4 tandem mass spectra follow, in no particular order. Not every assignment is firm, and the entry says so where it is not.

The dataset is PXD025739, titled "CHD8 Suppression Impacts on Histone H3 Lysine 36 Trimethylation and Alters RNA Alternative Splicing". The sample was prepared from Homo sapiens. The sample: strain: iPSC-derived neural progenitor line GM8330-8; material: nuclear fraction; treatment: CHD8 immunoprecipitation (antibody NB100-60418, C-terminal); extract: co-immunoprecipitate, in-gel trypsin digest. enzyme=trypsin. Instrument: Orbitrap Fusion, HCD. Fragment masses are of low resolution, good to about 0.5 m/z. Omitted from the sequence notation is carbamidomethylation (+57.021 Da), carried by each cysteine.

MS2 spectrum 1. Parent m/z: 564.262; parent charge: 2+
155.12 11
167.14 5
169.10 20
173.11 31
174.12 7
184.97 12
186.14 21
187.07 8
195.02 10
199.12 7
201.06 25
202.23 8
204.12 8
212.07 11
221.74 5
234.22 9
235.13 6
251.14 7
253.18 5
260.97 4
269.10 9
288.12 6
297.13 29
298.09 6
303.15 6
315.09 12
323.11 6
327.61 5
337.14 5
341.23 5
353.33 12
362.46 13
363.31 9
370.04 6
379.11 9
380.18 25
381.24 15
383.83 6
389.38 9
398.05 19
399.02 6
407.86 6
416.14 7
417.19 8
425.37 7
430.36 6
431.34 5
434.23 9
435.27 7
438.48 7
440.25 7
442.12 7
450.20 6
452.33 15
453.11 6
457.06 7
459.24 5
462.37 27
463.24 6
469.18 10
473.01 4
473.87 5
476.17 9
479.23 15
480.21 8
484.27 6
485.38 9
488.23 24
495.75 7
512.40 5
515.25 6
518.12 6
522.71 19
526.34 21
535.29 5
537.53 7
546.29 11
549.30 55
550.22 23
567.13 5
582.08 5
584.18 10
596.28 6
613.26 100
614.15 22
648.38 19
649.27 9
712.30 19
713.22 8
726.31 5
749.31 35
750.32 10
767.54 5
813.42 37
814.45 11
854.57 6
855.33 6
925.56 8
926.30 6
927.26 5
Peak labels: 469.18 -> y3, 526.34 -> y4, 613.26 -> y5, 712.30 -> y6, 813.42 -> y7, 187.07 -> b2, 315.09 -> b3, 416.14 -> b4, 515.25 -> b5, 596.28 -> y5-NH3, 169.10 -> b2-H2O, 297.13 -> b3-H2O, 584.18 -> b6-H2O, 614.15 -> y5 iso1, 713.22 -> y6 iso1, 814.45 -> y7 iso1
Plausible peptides:
- EGQTVSGM[Oxidation]FR	0.99
Modifications: oxidation on M8; Molecular formula: C46H74N14O17S; Theoretical neutral mass: 1126.5077 Da; Source protein: Paraneoplastic antigen Ma2 (PNMA2, Q9UL42); Order not shown by the fragments: E1-G2, M8-R10

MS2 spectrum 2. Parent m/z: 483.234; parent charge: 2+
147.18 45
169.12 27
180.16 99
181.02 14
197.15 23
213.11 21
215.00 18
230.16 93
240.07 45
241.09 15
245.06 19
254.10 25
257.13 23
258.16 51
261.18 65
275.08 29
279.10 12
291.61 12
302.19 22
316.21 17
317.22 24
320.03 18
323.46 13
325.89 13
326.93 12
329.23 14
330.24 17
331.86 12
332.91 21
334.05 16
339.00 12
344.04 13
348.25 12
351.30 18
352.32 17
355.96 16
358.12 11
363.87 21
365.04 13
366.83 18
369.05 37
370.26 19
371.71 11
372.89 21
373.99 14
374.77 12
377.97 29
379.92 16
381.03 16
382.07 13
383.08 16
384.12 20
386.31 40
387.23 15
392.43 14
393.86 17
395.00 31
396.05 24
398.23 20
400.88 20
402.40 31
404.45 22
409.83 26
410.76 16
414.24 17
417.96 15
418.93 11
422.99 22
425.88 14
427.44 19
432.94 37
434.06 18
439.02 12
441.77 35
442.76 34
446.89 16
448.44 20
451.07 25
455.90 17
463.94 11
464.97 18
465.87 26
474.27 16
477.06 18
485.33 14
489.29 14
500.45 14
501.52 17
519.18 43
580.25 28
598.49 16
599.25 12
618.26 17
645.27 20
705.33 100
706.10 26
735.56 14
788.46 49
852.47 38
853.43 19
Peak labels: 147.18 -> y1, 275.08 -> y2, 519.18 -> y4, 618.26 -> y5, 705.33 -> y6, 852.47 -> y7, 261.18 -> b2, 348.25 -> b3, 257.13 -> y2-H2O, 330.24 -> b3-H2O, 474.27 -> prec-H2O²⁺, 853.43 -> y7 iso1
Plausible peptides:
- IM[Oxidation]SVDEQK	0.99
Modifications: oxidation on M2; Molecular formula: C39H68N10O16S; Theoretical neutral mass: 964.4535 Da; Source protein: Paraneoplastic antigen Ma2 (PNMA2, Q9UL42); Order not shown by the fragments: D5-E6

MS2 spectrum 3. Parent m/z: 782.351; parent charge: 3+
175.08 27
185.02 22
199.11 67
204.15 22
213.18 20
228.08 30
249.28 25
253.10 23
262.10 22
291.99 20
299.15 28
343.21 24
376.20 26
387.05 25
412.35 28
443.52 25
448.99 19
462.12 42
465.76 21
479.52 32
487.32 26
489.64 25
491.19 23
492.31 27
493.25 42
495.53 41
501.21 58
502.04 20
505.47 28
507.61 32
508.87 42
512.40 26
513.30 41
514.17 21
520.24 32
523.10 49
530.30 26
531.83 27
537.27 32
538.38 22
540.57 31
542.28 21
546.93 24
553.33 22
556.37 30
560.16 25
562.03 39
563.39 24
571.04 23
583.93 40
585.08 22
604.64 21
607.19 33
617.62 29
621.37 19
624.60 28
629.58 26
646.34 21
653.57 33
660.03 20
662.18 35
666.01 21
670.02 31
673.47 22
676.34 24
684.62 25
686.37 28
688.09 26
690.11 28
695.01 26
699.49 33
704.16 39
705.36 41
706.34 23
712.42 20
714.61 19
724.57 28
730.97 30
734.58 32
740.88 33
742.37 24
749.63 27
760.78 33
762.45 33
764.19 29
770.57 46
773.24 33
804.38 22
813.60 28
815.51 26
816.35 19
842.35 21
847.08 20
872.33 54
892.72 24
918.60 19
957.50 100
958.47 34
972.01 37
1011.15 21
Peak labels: no ion series assigned
Plausible peptides: unknown

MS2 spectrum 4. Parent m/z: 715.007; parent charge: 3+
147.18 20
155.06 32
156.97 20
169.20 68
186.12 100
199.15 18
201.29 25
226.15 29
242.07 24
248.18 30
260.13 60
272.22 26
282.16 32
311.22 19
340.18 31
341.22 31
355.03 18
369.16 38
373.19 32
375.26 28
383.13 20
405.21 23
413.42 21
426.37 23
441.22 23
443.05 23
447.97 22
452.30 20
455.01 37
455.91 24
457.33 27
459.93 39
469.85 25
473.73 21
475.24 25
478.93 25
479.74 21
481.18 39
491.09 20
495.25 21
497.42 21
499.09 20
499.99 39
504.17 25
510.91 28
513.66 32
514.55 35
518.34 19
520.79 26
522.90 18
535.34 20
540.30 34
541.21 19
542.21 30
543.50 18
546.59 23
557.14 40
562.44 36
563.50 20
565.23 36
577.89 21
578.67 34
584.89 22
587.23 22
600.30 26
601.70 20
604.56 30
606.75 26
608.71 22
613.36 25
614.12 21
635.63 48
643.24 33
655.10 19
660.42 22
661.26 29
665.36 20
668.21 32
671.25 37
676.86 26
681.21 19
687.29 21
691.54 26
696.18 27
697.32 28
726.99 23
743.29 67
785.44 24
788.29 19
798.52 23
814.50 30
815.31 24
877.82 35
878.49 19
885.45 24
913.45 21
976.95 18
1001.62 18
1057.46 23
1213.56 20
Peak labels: no ion series assigned
Plausible peptides: unassigned